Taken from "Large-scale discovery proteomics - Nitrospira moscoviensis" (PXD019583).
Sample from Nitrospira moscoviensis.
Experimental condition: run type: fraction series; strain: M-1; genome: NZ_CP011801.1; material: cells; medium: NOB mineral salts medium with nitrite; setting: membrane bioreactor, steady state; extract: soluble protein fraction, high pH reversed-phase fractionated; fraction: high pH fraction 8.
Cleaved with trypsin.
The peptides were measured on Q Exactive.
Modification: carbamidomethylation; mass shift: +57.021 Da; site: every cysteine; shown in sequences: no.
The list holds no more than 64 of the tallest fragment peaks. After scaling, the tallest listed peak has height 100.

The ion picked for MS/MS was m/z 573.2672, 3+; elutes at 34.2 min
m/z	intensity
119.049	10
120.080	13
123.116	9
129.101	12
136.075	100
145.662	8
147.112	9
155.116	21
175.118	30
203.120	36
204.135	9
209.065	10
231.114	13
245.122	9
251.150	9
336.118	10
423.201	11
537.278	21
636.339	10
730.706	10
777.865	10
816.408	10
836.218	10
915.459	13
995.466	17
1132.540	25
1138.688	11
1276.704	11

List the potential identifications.
YGDIHHETEVQFSR (0.99)

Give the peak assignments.
120.080 [imm. F], 136.075 [imm. Y], 175.118 [y1], 245.122 [y2-NH3], 251.150 [int(IH)], 336.118 [b3], 537.278 [y4], 636.339 [y5], 777.865 [y13++], 995.466 [y8], 1132.540 [y9]

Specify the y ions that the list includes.
y1, y4, y5, y8, y9 and y13.

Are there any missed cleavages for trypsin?
No missed cleavages.

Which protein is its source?
Glycine--tRNA ligase alpha subunit (glyQ, A0A0K2GF60), residues 185 to 198.

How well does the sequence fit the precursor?
Compared with the calculated m/z (573.2691), the error amounts to -3.4 ppm.